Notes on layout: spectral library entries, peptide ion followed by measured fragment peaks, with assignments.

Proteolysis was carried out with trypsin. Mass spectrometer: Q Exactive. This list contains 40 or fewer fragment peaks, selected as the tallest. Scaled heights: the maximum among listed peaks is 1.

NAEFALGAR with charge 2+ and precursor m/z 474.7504
m/z=102.056, I=0.270 (immonium E)
m/z=110.072, I=0.171
m/z=112.087, I=0.088 (immonium R-NH3)
m/z=113.072, I=0.330
m/z=115.051, I=0.065
m/z=120.081, I=0.705 (immonium F)
m/z=129.103, I=0.380
m/z=130.087, I=0.139
m/z=136.076, I=0.211
m/z=141.066, I=0.291
m/z=147.113, I=0.134
m/z=157.134, I=0.092
m/z=158.093, I=0.907 (a2)
m/z=169.061, I=0.225 (b2-NH3)
m/z=173.092, I=0.066
m/z=175.120, I=0.489 (y1)
m/z=186.088, I=0.476 (b2)
m/z=199.180, I=0.107
m/z=231.114, I=0.062
m/z=242.149, I=0.060 (int ALG)
m/z=249.124, I=0.067
m/z=256.094, I=0.230
m/z=280.092, I=0.069
m/z=286.152, I=0.212 (y3-NH3)
m/z=296.119, I=0.097
m/z=298.104, I=0.086 (b3-NH3)
m/z=303.179, I=0.312 (y3)
m/z=315.130, I=0.255 (b3)
m/z=348.156, I=0.131 (int AEF)
m/z=399.237, I=0.156 (y4-NH3)
m/z=416.263, I=0.362 (y4)
m/z=487.303, I=0.618 (y5)
m/z=634.369, I=1.000 (y6)
m/z=723.344, I=0.090
m/z=743.321, I=0.178
m/z=745.299, I=0.093
m/z=745.397, I=0.132 (y7-H2O)
m/z=761.336, I=0.742
m/z=763.413, I=0.694 (y7)
m/z=844.432, I=0.320
Confidence: confident, 99%

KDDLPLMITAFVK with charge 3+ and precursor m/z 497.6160
m/z=104.054, I=1.000 (immonium M)
m/z=120.081, I=0.961 (immonium F)
m/z=129.103, I=0.465 (y1-H2O)
m/z=130.087, I=0.272 (y1-NH3)
m/z=147.113, I=0.556 (y1)
m/z=173.092, I=0.331 (int TA)
m/z=197.129, I=0.210 (y3++)
m/z=197.166, I=0.106
m/z=201.123, I=0.100
m/z=211.144, I=0.149 (int LP)
m/z=215.139, I=0.101 (int IT)
m/z=217.137, I=0.304
m/z=219.113, I=0.196 (int AF)
m/z=219.149, I=0.173
m/z=244.130, I=0.415 (b2)
m/z=244.165, I=0.137
m/z=246.181, I=0.575 (y2)
m/z=268.167, I=0.276
m/z=275.139, I=0.156
m/z=313.151, I=0.114
m/z=320.161, I=0.650 (int TAF)
m/z=341.145, I=0.193 (b3-H2O)
m/z=341.183, I=0.198
m/z=359.157, I=0.257 (b3)
m/z=393.250, I=0.327 (y3)
m/z=405.250, I=0.148
m/z=419.230, I=0.158 (int TAFV)
m/z=433.245, I=0.105 (int ITAF)
m/z=444.244, I=0.135 (a4)
m/z=456.209, I=0.111
m/z=464.291, I=0.270 (y4)
m/z=472.241, I=0.875 (b4)
m/z=541.299, I=0.148 (a5)
m/z=547.432, I=0.244
m/z=565.336, I=0.877 (y5)
m/z=569.296, I=0.357 (b5)
m/z=654.383, I=0.325 (a6)
m/z=678.423, I=0.454 (y6)
m/z=682.381, I=0.453 (b6)
m/z=813.419, I=0.207 (b7)
Confidence: confident, 99%

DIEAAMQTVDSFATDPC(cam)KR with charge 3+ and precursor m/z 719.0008
m/z=101.071, I=0.059 (immonium Q)
m/z=102.056, I=0.061 (immonium E)
m/z=104.053, I=0.107 (immonium M)
m/z=110.072, I=0.028
m/z=120.081, I=0.090 (immonium F)
m/z=127.087, I=0.031
m/z=129.103, I=0.067
m/z=136.076, I=0.106
m/z=141.103, I=0.060
m/z=147.113, I=0.027
m/z=149.075, I=0.026
m/z=155.081, I=0.049 (int AT-H2O)
m/z=156.102, I=0.052
m/z=173.093, I=0.062 (int AT)
m/z=173.129, I=0.048
m/z=175.090, I=0.035
m/z=175.120, I=0.102 (y1)
m/z=183.077, I=0.053 (int EA-H2O)
m/z=187.144, I=0.035
m/z=201.088, I=0.092 (int EA)
m/z=201.124, I=1.000 (a2)
m/z=212.104, I=0.062
m/z=215.140, I=0.045
m/z=226.118, I=0.045
m/z=229.119, I=0.213 (b2)
m/z=230.117, I=0.032
m/z=260.107, I=0.057 (int MQ)
m/z=272.125, I=0.063 (int EAA)
m/z=358.162, I=0.094 (b3)
m/z=361.153, I=0.032 (int MQT)
m/z=429.198, I=0.053 (b4)
m/z=560.299, I=0.781 (y4)
m/z=754.857, I=0.024
m/z=776.370, I=0.066 (y6)
m/z=847.412, I=0.099 (y7)
m/z=994.475, I=0.051 (y8)
m/z=1081.511, I=0.115 (y9)
m/z=1196.535, I=0.179 (y10)
m/z=1295.597, I=0.061 (y11)
m/z=1396.643, I=0.048 (y12)
Confidence: confident, 99%

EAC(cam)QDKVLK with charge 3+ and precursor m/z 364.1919
m/z=102.056, I=0.393 (a1)
m/z=110.072, I=0.598
m/z=115.087, I=0.087
m/z=116.017, I=0.099
m/z=124.040, I=0.081
m/z=129.103, I=1.000 (y1-H2O)
m/z=130.087, I=0.535 (y1-NH3)
m/z=133.043, I=0.600 (immonium C(cam))
m/z=141.066, I=0.247
m/z=147.113, I=0.533 (y1)
m/z=155.082, I=0.762
m/z=159.077, I=0.204
m/z=175.119, I=0.318
m/z=178.065, I=0.147
m/z=181.109, I=0.093
m/z=183.077, I=0.229 (b2-H2O)
m/z=192.077, I=0.070
m/z=209.105, I=0.112
m/z=215.140, I=0.109
m/z=246.156, I=0.081
m/z=251.048, I=0.072
m/z=260.198, I=0.229 (y2)
m/z=289.097, I=0.073
m/z=297.659, I=0.067
m/z=315.178, I=0.090
m/z=317.195, I=0.089
m/z=343.107, I=0.079 (b3-H2O)
m/z=357.217, I=0.080 (y6-NH3++)
m/z=359.268, I=0.113 (y3)
m/z=440.230, I=0.067
m/z=446.237, I=0.103
m/z=454.229, I=0.102
m/z=457.253, I=0.598
m/z=594.312, I=0.073
m/z=602.388, I=0.091 (y5)
m/z=630.322, I=0.070
m/z=665.348, I=0.088
m/z=727.457, I=0.162
m/z=764.431, I=0.213
m/z=873.452, I=0.067 (y7-NH3)
Confidence: confident, 99%